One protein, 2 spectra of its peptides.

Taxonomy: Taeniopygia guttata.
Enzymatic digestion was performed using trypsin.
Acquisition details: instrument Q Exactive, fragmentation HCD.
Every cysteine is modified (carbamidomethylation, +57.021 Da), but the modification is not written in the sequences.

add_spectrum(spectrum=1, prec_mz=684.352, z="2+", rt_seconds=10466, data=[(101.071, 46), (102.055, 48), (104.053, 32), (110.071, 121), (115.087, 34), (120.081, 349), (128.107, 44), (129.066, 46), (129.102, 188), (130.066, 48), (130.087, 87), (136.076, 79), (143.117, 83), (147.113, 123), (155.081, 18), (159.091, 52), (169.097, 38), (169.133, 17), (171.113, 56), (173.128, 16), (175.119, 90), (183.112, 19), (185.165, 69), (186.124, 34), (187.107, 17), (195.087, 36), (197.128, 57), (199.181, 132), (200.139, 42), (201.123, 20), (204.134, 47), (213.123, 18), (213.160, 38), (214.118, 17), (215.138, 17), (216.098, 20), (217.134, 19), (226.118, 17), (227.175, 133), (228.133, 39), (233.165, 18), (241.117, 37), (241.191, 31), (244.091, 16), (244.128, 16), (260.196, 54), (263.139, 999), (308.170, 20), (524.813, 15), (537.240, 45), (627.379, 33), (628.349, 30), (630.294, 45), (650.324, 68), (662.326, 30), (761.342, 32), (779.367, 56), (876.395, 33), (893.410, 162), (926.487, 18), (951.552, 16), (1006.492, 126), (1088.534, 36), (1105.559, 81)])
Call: GHLNDLENIVPF
ID confidence: confident
Ion assignments: E immonium at 102.055; H immonium at 110.071; F immonium at 120.081; int VP-CO at 169.133; int IV-CO at 185.165; b2 at 195.087; int VP at 197.128; int LN-CO at 200.139; int IV at 213.160; int EN-CO at 216.098; int LN at 228.133; int EN at 244.091; y2 at 263.139; b3 at 308.170; b5 at 537.240; b6 at 650.324; b7 at 779.367; b8 at 893.410; b9 at 1006.492; b10-NH3 at 1088.534; b10 at 1105.559

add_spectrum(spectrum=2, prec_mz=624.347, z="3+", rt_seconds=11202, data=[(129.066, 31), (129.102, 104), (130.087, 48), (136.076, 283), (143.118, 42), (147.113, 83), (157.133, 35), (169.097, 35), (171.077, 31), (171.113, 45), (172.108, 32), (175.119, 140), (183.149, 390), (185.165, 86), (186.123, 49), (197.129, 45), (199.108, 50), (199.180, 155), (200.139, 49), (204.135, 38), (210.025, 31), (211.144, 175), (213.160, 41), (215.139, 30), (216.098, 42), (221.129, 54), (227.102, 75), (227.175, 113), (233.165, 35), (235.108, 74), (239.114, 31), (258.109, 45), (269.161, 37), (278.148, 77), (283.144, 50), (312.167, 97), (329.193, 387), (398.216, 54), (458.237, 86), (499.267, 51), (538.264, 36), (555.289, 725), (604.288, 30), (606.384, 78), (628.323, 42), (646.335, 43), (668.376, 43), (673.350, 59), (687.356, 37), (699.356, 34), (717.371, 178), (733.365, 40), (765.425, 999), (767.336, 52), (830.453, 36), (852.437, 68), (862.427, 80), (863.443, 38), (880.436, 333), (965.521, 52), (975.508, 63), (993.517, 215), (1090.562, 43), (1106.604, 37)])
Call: IFHTFAYLIPLPQ[Deamidated]PGR
ID confidence: confident
Ion assignments: Y immonium at 136.076; y1 at 175.119; int IP-CO at 183.149; int PQ[Deamidated]-CO at 199.108; int LI-CO at 199.180; int IP at 211.144; int PQ[Deamidated] at 227.102; int LI at 227.175; a2 at 233.165; int AY at 235.108; int HT at 239.114; y5++ at 278.148; y3-NH3 at 312.167; y3 at 329.193; b3 at 398.216; y4 at 458.237; b4 at 499.267; y5-NH3 at 538.264; y5 at 555.289; b5-H2O at 628.323; b5 at 646.335; y6 at 668.376; b6-H2O at 699.356; b6 at 717.371; y7 at 765.425; a7 at 852.437; b7-H2O at 862.427; b7 at 880.436; a8 at 965.521; b8-H2O at 975.508; b8 at 993.517; b9 at 1106.604

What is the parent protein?
Microsomal glutathione S-transferase 1 (MGST1, B5G0B4).

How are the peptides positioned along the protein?
GHLNDLENIVPF (75-86), IFHTFAYLIPLPQPGR (115-130).

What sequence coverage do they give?
The coverage comes to 28 of 155 residues, or 18%.